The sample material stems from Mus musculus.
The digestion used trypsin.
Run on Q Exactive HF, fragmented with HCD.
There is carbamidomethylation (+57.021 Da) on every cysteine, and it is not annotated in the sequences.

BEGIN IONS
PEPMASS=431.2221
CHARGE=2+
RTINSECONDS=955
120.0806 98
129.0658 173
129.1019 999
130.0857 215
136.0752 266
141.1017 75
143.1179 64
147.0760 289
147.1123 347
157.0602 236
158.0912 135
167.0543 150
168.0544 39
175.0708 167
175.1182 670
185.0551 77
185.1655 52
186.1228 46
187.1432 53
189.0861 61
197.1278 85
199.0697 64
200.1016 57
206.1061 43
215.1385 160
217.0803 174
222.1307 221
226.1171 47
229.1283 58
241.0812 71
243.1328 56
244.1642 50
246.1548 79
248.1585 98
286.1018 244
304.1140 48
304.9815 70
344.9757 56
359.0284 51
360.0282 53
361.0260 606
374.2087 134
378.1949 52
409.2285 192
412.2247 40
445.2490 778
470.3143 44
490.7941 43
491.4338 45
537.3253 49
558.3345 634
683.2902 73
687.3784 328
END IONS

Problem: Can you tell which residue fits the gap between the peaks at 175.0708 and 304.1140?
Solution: For a gap of 129.0432, the match is glutamate (E), with residue mass 129.0426.

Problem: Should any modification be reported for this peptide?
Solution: No modification to report.

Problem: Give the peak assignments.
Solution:
  175.12 y1 +R
  246.15 y2 +A
  374.21 y3 +Q
  445.25 y4 +A
  558.33 y5 +L
  687.38 y6 +E
  175.07 b2 +SS
  304.11 b3 +E
  158.09 y1-NH3
  229.13 y2-NH3
  157.06 b2-H2O
  286.10 b3-H2O
  147.08 a2
  189.09 internal SE-CO
  199.07 internal SE-H2O
  200.10 internal AQ
  215.14 internal EL-CO
  217.08 internal SE
  243.13 internal EL

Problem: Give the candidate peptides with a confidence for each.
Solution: SSELAQAR (prob. 0.99)